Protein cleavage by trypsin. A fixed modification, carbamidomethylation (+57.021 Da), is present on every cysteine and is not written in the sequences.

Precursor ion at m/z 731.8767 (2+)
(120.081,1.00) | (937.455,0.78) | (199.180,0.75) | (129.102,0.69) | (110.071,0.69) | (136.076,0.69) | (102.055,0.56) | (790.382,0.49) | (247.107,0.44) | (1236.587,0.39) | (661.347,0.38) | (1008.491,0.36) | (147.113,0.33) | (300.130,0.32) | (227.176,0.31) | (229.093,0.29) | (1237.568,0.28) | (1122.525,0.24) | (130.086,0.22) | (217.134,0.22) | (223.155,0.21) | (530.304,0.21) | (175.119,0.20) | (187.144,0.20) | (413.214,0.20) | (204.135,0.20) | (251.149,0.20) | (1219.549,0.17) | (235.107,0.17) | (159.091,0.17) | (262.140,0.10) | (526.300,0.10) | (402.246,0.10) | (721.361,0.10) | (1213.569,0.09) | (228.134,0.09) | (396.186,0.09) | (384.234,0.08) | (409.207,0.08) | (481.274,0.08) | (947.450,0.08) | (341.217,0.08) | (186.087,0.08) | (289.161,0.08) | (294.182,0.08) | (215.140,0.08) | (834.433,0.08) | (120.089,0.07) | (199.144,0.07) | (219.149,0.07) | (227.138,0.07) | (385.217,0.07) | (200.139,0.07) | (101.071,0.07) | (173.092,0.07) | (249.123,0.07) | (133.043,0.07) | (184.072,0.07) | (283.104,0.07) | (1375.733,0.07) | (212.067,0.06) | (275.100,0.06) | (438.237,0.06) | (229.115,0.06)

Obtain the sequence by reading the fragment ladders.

Neutral precursor mass: 1461.739 Da, from m/z 731.8767 at charge 2+.

y ladder as read from the C-terminus, with water plus a proton (19.018) as the base:
y1 175.119: +156.101 = R
y2 289.161: +114.042 = N
y3 402.246: +113.085 = L/I
y4 530.304: +128.058 = Q
y5 661.347: +131.043 = M
y6 790.382: +129.035 = E
y7 937.455: +147.073 = F
y8 1008.491: +71.036 = A
y9 1122.525: +114.034 = N
y10 1236.587: +114.062 = N
Last y ion to MH+: 226.16 = a gap consistent with L/I + L/I

The b-ion series, read from the N-terminus, with a start of 1.007 (one proton):
b2 227.176: +226.169 = a gap consistent with L/I + L/I
b3 341.217: +114.041 = N
b5 526.300: +185.083 = a gap (could be A + N, or G + Q, in either order)

What the steps support is [gap 226.169]NNAFEMQLNR; they leave the rest open. Mass does not tell L from I, so L stands for either.

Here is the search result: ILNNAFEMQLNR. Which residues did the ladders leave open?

The gap of 226.169 is IL, calculated 226.168.
The whole peptide comes to 1461.740 Da, against 1461.739 measured.

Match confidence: 99%
Assignments:
| m/z | ion |
|---|---|
| 175.119 | y1 |
| 289.161 | y2 |
| 402.246 | y3 |
| 530.304 | y4 |
| 661.347 | y5 |
| 790.382 | y6 |
| 937.455 | y7 |
| 1008.491 | y8 |
| 1122.525 | y9 |
| 1236.587 | y10 |
| 227.176 | b2 |
| 341.217 | b3 |
| 526.300 | b5 |
| 384.234 | y3-H2O |
| 385.217 | y3-NH3 |
| 1219.549 | y10-NH3 |
| 438.237 | b4-NH3 |
| 199.180 | a2 |
| 186.087 | internal NA |
| 200.139 | internal LN-CO |
| 228.134 | internal LN |
| 229.093 | internal NN |
| 300.130 | internal NNA |
| 413.214 | internal LNNA |
| 101.071 | immonium Q |
| 102.055 | immonium E |
| 120.081 | immonium F |